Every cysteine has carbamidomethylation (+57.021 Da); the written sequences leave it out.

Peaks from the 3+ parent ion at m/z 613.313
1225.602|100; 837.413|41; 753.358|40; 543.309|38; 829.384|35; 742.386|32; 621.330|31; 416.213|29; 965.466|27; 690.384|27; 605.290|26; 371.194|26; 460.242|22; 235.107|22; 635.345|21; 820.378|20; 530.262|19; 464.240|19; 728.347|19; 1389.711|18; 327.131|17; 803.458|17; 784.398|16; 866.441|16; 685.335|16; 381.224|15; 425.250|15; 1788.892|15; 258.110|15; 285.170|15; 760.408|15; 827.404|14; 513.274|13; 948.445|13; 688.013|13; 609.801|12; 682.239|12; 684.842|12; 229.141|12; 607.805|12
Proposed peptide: IADAVGVSSTALYMHFR 0.90
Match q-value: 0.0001 | Protein: TetR-family transcriptional regulator (CCNA_01248, A0A0H3C8Z6) | Protein positions: 47-63 | Neutral mass: 1836.917 Da | Stretches of unproven order: I1-A2, D3-A4, G6-A11, Y13-R17
Annotated peaks: 371.194 = b4, 684.842 = y12(2+), 753.358 = y5, 827.404 = y15(2+), 866.441 = y6

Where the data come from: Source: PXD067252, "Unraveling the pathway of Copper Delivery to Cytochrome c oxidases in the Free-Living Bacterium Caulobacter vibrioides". This sample is of Caulobacter vibrioides NA1000 origin. Conditions of this sample: strain: NA1000; material: whole cells. Peptides were produced with trypsin as the protease. The instrument was timsTOF Pro.